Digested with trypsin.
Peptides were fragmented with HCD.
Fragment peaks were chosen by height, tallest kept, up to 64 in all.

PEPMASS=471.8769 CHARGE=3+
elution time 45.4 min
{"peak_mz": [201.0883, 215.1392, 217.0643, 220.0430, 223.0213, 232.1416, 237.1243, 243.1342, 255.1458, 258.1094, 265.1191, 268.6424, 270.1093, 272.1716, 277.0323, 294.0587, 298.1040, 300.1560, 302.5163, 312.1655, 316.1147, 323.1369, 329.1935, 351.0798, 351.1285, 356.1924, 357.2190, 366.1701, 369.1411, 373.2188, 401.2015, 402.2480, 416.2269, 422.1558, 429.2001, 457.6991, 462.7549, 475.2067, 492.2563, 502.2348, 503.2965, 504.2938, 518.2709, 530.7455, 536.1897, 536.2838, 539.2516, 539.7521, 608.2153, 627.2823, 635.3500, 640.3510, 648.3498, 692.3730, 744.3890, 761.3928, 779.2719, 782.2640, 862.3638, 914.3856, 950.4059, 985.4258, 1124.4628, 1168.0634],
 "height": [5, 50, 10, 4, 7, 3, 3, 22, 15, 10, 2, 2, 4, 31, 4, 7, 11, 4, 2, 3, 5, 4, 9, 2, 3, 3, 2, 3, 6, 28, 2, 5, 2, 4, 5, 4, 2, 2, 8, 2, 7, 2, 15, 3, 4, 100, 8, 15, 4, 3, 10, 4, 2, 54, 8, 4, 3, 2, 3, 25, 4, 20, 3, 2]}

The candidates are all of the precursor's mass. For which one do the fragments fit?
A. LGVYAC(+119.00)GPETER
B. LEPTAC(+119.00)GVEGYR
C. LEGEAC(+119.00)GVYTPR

Option C. Matches among the b and y ions: 0 for A, 2 for B and 13 for C.

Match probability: 0.90
Interpreted peaks: 201.09 [internal EA]; 215.14 [a2]; 237.12 [internal YT-CO]; 243.13 [b2]; 255.15 [y2-NH3]; 258.11 [internal GEA]; 265.12 [internal YT]; 268.64 [y4++]; 272.17 [y2]; 294.06 [internal AC(+119.00)]; 298.10 [internal EGE-H2O]; 300.16 [b3]; 316.11 [internal EGE]; 351.08 [internal AC(+119.00)G]; 356.19 [y3-NH3]; 373.22 [y3]; 401.20 [a4]; 429.20 [b4]; 457.70 [y7++]; 518.27 [y4-H2O]; 536.28 [y4]; 635.35 [y5]; 692.37 [y6]; 779.27 [b7]; 914.39 [y7]; 985.43 [y8]